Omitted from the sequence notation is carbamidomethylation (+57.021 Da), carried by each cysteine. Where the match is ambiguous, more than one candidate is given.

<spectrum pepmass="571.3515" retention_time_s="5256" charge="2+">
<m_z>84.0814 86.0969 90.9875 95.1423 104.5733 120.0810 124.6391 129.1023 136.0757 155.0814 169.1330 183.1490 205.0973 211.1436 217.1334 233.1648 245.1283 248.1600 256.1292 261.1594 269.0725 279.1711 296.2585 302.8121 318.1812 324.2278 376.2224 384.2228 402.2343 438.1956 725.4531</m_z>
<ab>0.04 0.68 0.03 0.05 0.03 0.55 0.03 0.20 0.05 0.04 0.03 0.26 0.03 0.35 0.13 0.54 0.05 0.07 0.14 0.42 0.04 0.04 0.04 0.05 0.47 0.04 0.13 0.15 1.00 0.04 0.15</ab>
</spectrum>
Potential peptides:
1. LFGVPLIPGTK 98%
Monoisotopic mass: 1140.6907 Da
Matched intensity: 87%
Cleavages seen: 5 of 10
From protein: Delta-aminolevulinic acid dehydratase (HEM2, P05373)
Position in protein: 88-98
Measured neutral mass: 1140.688 Da
Order taken from the database: L1-F2, P5-I7, P8-G9, T10-K11
Fragment annotation:
84.0814 → immonium K-NH3
86.0969 → immonium L/I
120.0810 → immonium F
129.1023 → y1-H2O+
155.0814 → int. PG
183.1490 → int. PL-CO
205.0973 → int. FG
211.1436 → int. PL
233.1648 → a2+
248.1600 → y2+
256.1292 → int. PGT
261.1594 → b2+
318.1812 → b3+
324.2278 → int. PLI
384.2228 → y4-H2O+
402.2343 → y4+
725.4531 → y7+

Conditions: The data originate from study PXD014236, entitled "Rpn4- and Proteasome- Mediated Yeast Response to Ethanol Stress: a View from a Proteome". Sample organism: Saccharomyces cerevisiae. Sample conditions: medium: YPD. Proteins were digested with trypsin. What were the spectra measured on? Q Exactive HF.